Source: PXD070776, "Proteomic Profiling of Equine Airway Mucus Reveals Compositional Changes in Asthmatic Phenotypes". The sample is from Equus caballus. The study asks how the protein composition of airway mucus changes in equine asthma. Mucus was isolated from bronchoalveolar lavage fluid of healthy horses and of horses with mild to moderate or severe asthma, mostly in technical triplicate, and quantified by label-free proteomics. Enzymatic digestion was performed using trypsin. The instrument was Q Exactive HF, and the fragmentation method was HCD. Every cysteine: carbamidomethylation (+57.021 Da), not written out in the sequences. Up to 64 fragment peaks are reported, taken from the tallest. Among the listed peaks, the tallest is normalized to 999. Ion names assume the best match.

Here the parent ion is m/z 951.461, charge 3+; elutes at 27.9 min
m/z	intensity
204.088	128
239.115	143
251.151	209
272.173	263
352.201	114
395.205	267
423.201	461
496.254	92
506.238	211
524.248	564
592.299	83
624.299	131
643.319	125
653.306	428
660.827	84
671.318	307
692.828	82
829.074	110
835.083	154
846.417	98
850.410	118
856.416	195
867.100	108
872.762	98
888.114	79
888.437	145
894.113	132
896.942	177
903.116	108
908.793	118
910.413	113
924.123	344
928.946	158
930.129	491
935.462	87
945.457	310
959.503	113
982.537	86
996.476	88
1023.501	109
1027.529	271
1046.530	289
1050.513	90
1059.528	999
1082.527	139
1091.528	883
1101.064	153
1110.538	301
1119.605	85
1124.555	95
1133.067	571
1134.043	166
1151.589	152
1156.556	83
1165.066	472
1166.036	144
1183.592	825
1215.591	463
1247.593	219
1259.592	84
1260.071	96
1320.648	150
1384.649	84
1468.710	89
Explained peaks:
m/z 272.173: y2 +PR
m/z 910.413: y8
m/z 1023.501: y9 +L
m/z 1110.538: y10 +S
m/z 1247.593: y11 +H
m/z 624.299: y11 2+
m/z 1384.649: y12 +H
m/z 692.828: y12 2+
m/z 928.946: y17 2+
m/z 1091.528: y20 2+ +PLD
m/z 1165.066: y21 2+ +F
m/z 1215.591: y22 2+ +T
m/z 856.416: y23 3+ +H
m/z 894.113: y24 3+ +I
m/z 423.201: b4
m/z 524.248: b5 +T
m/z 671.318: b6 +F
m/z 996.476: b9 +PLD
m/z 1468.710: b14
m/z 846.417: y8-CH4SO
m/z 959.503: y9-CH4SO
m/z 1046.530: y10-CH4SO
m/z 1183.592: y11-CH4SO
m/z 592.299: y11-CH4SO 2+
m/z 1320.648: y12-CH4SO
m/z 660.827: y12-CH4SO 2+
m/z 896.942: y17-CH4SO 2+
m/z 1059.528: y20-CH4SO 2+
m/z 1082.527: y20-H2O 2+
m/z 1133.067: y21-CH4SO 2+
m/z 1156.556: y21-NH3 2+
m/z 506.238: b5-H2O
m/z 653.306: b6-H2O
m/z 395.205: a4
m/z 496.254: a5
m/z 643.319: a6
m/z 930.129: prec-CH4SO 3+
m/z 945.457: prec-H2O 3+
m/z 239.115: internal-HT
m/z 251.151: internal-IH
m/z 352.201: internal-IHT
Top candidate: GDIHTFPLDLSNSAHHSLSSM(+15.99)M(+15.99)AVPR, high
Modified residues: oxidation on M21 and oxidation on M22 | Molecular formula: C121H190N36O40S2 | Bond coverage: 12 of 25 | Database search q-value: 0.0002 | Protein: Immunoglobulin heavy constant mu (IGHM, H9GZQ9) | Position in protein: 177-202 | Precursor neutral mass: 2851.361 Da